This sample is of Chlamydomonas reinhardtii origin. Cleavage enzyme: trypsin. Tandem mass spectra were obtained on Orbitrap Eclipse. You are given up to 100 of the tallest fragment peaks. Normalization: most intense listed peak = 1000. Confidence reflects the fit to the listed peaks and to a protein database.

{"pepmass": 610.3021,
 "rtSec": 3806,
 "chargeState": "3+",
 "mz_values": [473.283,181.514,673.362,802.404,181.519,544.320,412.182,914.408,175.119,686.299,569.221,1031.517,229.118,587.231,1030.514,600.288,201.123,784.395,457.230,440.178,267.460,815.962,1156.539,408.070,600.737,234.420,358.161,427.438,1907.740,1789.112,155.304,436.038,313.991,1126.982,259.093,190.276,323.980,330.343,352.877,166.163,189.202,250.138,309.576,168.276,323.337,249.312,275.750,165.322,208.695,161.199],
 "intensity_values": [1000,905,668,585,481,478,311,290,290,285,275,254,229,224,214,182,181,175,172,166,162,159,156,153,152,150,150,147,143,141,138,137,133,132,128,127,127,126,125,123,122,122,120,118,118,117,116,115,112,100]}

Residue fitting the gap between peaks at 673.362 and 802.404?
It works out to 129.042, which fits glutamate (E) (residue mass 129.043).

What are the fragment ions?
175.12,y1
201.12,int VE-CO
229.12,int VE
259.09,int EE
358.16,int DLE
440.18,b5-H2O
457.23,int EVLD
473.28,y4
544.32,y5
569.22,b6-H2O
587.23,b6
673.36,y6
686.30,b7
784.40,y7-H2O
802.40,y7
914.41,b9
1030.51,y9
1031.52,y9 M+1
1156.54,b11

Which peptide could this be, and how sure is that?
1. EDGGVEVLDLEEAGQLR: 99%

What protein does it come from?
Bardet-biedl syndrome 7 protein (CHLRE_01g043750v5, A0A2K3E7K9), residues 269 to 285.